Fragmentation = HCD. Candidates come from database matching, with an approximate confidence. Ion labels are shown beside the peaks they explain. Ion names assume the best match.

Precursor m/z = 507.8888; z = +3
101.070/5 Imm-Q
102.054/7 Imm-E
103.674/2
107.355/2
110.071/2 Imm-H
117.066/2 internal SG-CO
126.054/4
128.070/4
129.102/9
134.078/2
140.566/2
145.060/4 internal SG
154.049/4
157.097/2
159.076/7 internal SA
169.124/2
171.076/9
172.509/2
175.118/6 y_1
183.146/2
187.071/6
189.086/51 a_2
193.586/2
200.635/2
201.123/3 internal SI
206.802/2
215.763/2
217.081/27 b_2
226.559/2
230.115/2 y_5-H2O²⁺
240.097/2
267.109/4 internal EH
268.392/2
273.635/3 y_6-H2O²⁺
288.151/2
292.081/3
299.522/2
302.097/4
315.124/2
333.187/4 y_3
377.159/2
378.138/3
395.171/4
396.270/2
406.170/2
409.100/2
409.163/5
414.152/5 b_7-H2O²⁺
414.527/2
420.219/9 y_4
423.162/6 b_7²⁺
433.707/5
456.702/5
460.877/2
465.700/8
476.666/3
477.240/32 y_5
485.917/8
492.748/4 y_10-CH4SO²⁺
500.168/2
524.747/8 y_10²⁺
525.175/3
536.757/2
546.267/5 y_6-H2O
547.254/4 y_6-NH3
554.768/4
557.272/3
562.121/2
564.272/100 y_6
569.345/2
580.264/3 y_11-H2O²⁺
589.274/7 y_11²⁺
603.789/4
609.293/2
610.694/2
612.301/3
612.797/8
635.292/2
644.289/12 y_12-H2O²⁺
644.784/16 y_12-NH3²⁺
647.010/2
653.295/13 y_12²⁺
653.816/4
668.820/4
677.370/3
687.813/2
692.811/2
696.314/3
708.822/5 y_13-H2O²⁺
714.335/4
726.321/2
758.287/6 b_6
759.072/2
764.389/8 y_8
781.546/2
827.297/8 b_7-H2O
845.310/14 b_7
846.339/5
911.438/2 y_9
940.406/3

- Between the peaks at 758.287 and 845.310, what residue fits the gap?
  The gap is 87.023, which matches serine (S), residue mass 87.032.

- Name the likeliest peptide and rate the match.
  SEQEHM[+15.9949]SISGSSAR
Posterior probability: 99%

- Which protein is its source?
  Poly(U)-binding-splicing factor PUF60 (PUF60, Q9UHX1), residues 435 to 448.